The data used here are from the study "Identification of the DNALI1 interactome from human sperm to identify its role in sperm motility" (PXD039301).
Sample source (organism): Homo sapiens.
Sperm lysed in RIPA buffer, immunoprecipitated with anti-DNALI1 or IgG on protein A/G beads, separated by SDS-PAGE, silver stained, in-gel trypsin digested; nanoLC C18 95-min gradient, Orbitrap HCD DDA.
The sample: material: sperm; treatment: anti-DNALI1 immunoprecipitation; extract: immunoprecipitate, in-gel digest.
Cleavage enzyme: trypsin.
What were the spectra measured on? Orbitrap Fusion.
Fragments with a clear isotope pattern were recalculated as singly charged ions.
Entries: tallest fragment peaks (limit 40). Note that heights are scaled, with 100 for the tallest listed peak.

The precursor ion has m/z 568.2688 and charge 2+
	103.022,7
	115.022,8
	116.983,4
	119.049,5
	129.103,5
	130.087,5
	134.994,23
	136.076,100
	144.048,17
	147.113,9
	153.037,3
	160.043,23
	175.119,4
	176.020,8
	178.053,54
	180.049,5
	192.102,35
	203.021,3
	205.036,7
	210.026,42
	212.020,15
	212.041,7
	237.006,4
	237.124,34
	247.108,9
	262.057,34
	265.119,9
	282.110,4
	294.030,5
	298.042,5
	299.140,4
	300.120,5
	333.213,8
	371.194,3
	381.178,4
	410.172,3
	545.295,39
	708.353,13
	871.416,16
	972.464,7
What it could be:
#1 YTYYPDSVK, probability 0.99
Modifications: none; Elemental formula: C54H74N10O17; Calculated monoisotopic mass: 1134.5233 Da; Mass error: -0.3 ppm; Intensity explained: 45%; Bond coverage: 6 of 8; Neutral mass: 1134.523 Da; Order not fixed by the main ion series: P5-D6, S7-V8
Labelled peaks: 147.11 -> y(1); 333.21 -> y(3); 545.30 -> y(5); 708.35 -> y(6); 871.42 -> y(7); 972.46 -> y(8); 265.12 -> b(2); 129.10 -> y(1)-H2O; 130.09 -> y(1)-NH3; 247.11 -> b(2)-H2O; 410.17 -> b(3)-H2O; 237.12 -> a(2); 282.11 -> int PDS-H2O; 300.12 -> int PDS; 136.08 -> immonium Y